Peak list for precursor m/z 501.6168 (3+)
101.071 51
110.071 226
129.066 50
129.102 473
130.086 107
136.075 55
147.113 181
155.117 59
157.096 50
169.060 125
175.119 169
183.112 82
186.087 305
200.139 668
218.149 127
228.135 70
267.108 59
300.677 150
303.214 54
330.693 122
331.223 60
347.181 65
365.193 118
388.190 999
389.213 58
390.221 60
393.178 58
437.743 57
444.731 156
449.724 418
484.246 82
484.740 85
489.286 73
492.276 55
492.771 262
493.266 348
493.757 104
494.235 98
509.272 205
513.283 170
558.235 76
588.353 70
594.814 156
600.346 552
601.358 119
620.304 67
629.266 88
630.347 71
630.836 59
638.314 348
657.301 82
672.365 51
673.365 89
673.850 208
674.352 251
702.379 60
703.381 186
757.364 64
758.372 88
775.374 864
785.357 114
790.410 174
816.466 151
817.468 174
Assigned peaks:
600.35 y5
790.41 b7
175.12 y1
300.68 y5^2
136.08 imm. Y
303.21 y2
101.07 imm. Q
First choice: LGKYEQAIPAEKR - very likely, 90%
Chemical formula: C67H111N19O20
Theoretical neutral mass: 1501.8253 Da
Precursor error: +2.2 ppm
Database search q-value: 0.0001
Order not fixed by the main ion series: L1-A7, P9-E11
Apparently also in the isolation window: NIHEYQAK (2+), giving y1 147.11, y2 218.15, b2 228.14, b3 365.19, b4 494.24, y4 509.27, y5 638.31, b5 657.30, y6 775.37, b6 785.36

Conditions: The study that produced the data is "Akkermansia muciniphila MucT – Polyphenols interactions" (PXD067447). Biological source: Akkermansia muciniphila ATCC BAA-835. Digestion enzyme: trypsin. MS instrument: Orbitrap Exploris 480 | fragmentation: HCD.